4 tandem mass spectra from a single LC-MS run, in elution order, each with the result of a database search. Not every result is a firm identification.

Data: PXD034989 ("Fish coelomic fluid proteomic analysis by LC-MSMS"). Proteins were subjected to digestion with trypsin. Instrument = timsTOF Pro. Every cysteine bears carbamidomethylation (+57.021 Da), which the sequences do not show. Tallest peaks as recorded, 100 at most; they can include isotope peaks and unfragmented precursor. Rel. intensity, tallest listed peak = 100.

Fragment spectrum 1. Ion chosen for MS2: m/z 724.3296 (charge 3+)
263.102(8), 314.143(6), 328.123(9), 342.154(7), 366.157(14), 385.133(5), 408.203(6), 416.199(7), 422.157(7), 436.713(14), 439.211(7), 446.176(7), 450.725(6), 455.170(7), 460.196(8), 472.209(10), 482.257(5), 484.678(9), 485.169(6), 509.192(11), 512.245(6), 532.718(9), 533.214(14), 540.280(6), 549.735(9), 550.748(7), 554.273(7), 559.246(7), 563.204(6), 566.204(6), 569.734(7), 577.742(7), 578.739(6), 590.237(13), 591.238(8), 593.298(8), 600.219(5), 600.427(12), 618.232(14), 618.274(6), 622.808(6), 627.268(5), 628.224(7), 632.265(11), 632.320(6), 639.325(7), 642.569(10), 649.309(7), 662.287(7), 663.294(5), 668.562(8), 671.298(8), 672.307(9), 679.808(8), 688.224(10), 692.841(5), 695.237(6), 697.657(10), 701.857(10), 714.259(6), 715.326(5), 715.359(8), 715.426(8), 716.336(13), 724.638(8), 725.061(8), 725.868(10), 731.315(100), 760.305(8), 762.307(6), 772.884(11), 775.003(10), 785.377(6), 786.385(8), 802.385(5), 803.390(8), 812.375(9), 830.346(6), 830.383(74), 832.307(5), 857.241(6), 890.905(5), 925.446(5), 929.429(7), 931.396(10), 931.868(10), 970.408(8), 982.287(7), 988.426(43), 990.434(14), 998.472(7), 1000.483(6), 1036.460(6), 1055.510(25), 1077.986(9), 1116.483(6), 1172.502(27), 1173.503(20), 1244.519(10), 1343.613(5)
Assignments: int. AGQG (314.143); b6 2+ (366.157); int. YEE (422.157); int. GHMI (439.211); int. EGHM (455.170); int. PAGQGT (512.245); y9-H2O 2+ (549.735); a5 (590.237); a5 M+1 (591.238); b5-H2O (600.219); b5 (618.232); y12-H2O 2+ (662.287); y12 2+ (671.298); y5 (715.326); b6 (731.315); a7 (802.385); b7-H2O (812.375); y6 (830.346); b7 (830.383); y7 (931.396); y8-H2O (970.408); y8 (988.426); b9 (998.472); b10 (1055.510); y9 (1116.483); y11 (1244.519)
Ranked matches:
  YEGHMIVPAGQGTDYEEFK, confident
Elemental formula: C97H139N23O32S; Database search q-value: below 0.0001

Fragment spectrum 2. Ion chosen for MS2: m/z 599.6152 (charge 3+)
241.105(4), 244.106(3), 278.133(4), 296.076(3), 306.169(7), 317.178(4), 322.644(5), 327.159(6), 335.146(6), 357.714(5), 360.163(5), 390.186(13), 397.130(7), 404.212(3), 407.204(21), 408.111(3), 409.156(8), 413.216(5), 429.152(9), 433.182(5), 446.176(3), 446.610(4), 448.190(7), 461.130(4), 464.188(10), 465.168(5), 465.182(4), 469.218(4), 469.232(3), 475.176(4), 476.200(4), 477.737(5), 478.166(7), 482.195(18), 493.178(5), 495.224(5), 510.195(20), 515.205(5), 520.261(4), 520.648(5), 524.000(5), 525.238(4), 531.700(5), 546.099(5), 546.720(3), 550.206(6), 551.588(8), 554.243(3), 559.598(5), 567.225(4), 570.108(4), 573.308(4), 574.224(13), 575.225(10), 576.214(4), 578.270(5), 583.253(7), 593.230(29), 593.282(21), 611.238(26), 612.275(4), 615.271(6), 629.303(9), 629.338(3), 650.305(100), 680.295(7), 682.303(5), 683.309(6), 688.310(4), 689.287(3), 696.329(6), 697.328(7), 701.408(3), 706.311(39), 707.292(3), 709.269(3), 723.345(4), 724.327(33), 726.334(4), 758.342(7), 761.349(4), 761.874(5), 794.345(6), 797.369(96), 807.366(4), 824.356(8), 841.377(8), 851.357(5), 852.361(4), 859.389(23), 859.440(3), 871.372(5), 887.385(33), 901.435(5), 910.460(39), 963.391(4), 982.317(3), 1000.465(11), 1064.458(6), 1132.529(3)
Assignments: int. GW (244.106); y3-NH3 (390.186); y3 (407.204); a4 (482.195); b4 (510.195); b5-H2O (593.230); y4 (593.282); b5 (611.238); y5 (650.305); a6 (696.329); b6-H2O (706.311); b6-NH3 (707.292); b6 (724.327); b12 2+ (761.349); y6 (797.369); a7 (859.389); b7 (887.385); y7 (910.460); b8 (1000.465)
Ranked matches:
  EENHTLYIFGWMTR, confident
Elemental formula: C82H117N21O23S; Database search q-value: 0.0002

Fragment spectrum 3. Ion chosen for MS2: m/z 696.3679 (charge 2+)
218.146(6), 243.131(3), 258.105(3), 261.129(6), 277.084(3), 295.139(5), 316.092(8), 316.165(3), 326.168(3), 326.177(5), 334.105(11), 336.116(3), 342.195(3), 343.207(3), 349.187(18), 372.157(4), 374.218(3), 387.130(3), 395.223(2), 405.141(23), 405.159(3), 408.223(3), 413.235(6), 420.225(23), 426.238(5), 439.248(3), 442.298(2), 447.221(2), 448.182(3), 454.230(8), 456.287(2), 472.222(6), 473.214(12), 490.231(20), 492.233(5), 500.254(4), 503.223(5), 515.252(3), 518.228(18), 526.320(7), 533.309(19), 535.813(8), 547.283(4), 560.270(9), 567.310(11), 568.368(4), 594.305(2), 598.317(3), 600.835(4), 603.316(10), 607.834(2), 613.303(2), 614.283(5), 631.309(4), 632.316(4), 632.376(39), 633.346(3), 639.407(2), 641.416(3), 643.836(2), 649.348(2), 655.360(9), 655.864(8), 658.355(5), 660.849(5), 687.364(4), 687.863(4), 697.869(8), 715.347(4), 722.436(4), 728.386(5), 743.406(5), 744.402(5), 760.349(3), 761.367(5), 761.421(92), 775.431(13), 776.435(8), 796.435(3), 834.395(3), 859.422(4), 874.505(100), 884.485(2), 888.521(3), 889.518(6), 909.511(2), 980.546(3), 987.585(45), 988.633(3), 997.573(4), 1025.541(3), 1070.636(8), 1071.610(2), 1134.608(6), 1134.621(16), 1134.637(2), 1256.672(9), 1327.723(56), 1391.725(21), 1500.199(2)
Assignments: y2 (218.146); int. LE (243.131); b3 (258.105); int. EM[+15.9949] (277.084); int. GEM[+15.9949]-H2O (316.092); int. LAM (316.165); int. GEM[+15.9949] (334.105); y3 (349.187); b4-H2O (387.130); b4 (405.141); int. EVLA (413.235); y4 (420.225); b5-CH4SO (454.230); a5 (490.231); b5 (518.228); y5 (533.309); b6-CH4SO (567.310); a6 (603.316); b6-H2O (613.303); b6 (631.309); b6 M+1 (632.316); y6 (632.376); y12 2+ (660.849); parent-H2O 2+ (687.364); parent-H2O 2+ M+1 (687.863); y7-H2O (743.406); b7 (760.349); y7 (761.421); b8 (859.422); y8 (874.505); y9 (987.585); b10-H2O (1025.541); y10 (1134.621); parent (1391.725)
Ranked matches:
  AGEM[+15.9949]LLEVLAMAK, confident
Elemental formula: C60H106N14O19S2; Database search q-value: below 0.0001

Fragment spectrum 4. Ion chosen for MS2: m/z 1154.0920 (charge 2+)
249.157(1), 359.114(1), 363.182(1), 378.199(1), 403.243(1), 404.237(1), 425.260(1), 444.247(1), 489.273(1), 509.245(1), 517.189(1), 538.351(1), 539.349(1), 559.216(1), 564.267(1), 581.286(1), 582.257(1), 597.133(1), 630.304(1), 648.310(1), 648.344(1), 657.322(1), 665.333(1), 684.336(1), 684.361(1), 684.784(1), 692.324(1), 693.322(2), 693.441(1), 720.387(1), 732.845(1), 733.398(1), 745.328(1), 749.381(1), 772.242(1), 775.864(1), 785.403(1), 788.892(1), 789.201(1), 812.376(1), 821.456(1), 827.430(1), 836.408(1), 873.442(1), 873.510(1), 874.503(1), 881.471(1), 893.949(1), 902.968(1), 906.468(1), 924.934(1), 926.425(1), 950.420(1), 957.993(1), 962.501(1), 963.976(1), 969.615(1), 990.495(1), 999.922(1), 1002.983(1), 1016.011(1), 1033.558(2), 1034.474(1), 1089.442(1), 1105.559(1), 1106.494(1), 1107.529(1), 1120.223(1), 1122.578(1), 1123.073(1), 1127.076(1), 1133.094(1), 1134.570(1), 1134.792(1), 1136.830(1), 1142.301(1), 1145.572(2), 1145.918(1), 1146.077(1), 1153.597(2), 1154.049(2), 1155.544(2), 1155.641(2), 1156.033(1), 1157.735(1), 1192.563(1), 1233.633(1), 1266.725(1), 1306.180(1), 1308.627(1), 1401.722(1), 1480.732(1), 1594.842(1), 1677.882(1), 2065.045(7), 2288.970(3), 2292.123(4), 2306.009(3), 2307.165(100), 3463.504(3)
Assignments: y3 (425.260); y4 (538.351); y4 M+1 (539.349); y7 (873.510); y15-H2O 2+ (893.949); y15 2+ (902.968); parent-NH3 2+ (1145.572); parent-NH3 2+ M+1 (1146.077); y17 (2065.045); parent (2307.165)
Ranked matches:
  LEPYQYLNDQGLYTALHLR, possible